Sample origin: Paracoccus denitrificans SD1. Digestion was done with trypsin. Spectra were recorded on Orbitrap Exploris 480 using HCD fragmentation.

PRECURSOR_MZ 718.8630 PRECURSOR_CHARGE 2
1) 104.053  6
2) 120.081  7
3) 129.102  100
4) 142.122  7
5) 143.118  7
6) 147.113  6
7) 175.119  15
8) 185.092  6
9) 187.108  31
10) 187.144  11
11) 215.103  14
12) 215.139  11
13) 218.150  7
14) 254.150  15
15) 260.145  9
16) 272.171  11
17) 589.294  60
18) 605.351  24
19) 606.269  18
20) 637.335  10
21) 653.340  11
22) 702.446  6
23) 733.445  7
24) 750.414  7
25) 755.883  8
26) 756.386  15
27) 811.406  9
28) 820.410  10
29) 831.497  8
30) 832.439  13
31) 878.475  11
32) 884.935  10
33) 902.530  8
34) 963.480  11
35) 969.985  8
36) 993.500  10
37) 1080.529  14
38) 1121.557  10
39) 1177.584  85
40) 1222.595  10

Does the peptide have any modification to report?
No reportable modification.

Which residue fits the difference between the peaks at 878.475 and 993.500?
Between the peaks lies a gap of 115.025, matching aspartate (D), for which the residue mass is 115.027.

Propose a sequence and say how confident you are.
MKPSDQLSEFVR
Reliability: confident, 99%
Other possibilities: -

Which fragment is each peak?
104.053	immonium M
120.081	immonium F
175.119	y1
260.145	b2
589.294	y10++
637.335	y5
653.340	y11++
750.414	y6
878.475	y7
993.500	y8
1080.529	y9
1177.584	y10